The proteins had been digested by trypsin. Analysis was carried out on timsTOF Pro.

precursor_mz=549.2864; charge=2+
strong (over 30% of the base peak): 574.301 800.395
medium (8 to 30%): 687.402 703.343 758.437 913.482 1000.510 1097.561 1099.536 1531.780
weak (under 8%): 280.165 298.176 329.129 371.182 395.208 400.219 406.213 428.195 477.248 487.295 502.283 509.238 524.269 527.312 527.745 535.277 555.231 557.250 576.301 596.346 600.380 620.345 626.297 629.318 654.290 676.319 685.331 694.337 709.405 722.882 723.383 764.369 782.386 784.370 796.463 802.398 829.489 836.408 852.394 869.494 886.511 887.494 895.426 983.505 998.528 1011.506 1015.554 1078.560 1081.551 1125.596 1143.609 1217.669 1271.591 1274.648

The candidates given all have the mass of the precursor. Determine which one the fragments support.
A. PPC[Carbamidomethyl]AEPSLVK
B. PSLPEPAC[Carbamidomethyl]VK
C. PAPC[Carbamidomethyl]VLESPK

The answer is B. Looking at matched b and y ions, we get 3 for A, 10 for B and 1 for C.

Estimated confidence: 99%
Fragment matches: 800.395 is y7, 574.301 is y5, 913.482 is y8, 1000.510 is y9, 1097.561 is precursor, 703.343 is y6, 654.290 is int(PEPAC[Carbamidomethyl]V), 280.165 is b3-H2O, 685.331 is y6-H2O, 329.129 is int(PAC[Carbamidomethyl]), 428.195 is int(PAC[Carbamidomethyl]V), 406.213 is y3, 298.176 is b3, 524.269 is b5, 782.386 is y7-H2O, 477.248 is y4, 852.394 is b8